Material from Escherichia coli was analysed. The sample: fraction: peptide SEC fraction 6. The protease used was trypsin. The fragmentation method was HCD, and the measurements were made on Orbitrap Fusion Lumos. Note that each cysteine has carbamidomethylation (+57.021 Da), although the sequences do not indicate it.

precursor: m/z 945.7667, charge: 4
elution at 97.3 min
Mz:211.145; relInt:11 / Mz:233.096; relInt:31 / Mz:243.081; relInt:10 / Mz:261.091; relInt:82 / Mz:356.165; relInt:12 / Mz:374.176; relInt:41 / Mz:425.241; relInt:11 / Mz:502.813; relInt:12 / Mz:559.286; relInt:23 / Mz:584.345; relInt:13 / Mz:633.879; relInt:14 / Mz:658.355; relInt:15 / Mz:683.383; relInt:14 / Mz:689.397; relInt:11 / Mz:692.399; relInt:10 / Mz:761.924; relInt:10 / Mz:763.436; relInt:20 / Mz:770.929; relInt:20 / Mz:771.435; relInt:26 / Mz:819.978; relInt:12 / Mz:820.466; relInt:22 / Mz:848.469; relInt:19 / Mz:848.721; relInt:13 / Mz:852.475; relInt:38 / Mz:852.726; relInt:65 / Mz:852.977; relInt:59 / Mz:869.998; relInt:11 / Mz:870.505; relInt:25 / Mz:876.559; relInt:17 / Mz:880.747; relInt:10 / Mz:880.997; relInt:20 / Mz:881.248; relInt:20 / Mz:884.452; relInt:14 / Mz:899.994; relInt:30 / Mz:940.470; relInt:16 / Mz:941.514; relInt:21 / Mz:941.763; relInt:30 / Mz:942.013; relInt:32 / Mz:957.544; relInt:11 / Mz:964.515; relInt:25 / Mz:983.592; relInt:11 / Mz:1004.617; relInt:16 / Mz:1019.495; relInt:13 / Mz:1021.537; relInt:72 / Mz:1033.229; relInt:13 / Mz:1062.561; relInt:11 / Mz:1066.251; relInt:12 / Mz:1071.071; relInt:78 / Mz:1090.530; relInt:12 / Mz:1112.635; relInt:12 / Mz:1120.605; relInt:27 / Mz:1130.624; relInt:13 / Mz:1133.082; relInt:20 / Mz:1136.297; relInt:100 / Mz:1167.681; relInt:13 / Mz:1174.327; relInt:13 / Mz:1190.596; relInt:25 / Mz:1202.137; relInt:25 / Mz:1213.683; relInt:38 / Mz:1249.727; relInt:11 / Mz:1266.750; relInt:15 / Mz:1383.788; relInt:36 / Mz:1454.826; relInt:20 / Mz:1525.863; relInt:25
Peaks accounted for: 559.29: y(5) | 658.36: y(6) +V | 771.44: y(7) +L | 870.51: y(8) +V | 983.59: y(9) +I | 1112.64: y(10) +E | 1213.68: y(11) +T | 1383.79: y(13) +GI | 692.40: y(13)(2+) | 1454.83: y(14) +A | 1525.86: y(15) +A | 763.44: y(15)(2+) | 819.98: y(16)(2+) +I | 899.99: y(17)(2+) +C | 964.52: y(18)(2+) +E | 1021.54: y(19)(2+) +N | 1071.07: y(20)(2+) +V | 1120.61: y(21)(2+) +V | 1202.14: y(22)(2+) +Y | 1033.23: y(28)(3+) | 1066.25: y(29)(3+) +V | 1136.30: y(31)(3+) +PL | 852.48: y(31)(4+) | 880.75: y(32)(4+) +L | 261.09: b(2) +EM | 374.18: b(3) +L | 683.38: b(6) +PLV | 1249.73: b(11) | 689.40: b(12)(2+) +Q | 770.93: b(13)(2+) +Y | 820.47: b(14)(2+) +V | 870.00: b(15)(2+) +V | 243.08: b(2)-H2O | 356.17: b(3)-H2O | 761.92: b(13)-H2O(2+) | 233.10: a(2) | 941.51: prec-NH3(4+) | 211.15: LP internal | 425.24: PLVD internal | 852.73: y(31)(4+) isotope | 852.98: y(31)(4+) 2nd isotope | 881.00: y(32)(4+) isotope | 881.25: y(32)(4+) 2nd isotope | 941.76: prec-NH3(4+) isotope | 942.01: prec-NH3(4+) 2nd isotope
Best candidate: EMLPLVDKPLIQYVVNECIAAGITEIVLVTHSSK [almost certain]
Molecular formula: C170H283N41O51S2
Mass error: +3.3 ppm
Protein: UTP--glucose-1-phosphate uridylyltransferase (galU, P0AEP5)
Protein positions: 32-65
Neutral mass: 3779.038 Da
Order not shown by the fragments: E1-M2, P4-L5, D7-I11, G22-I23, T30-K34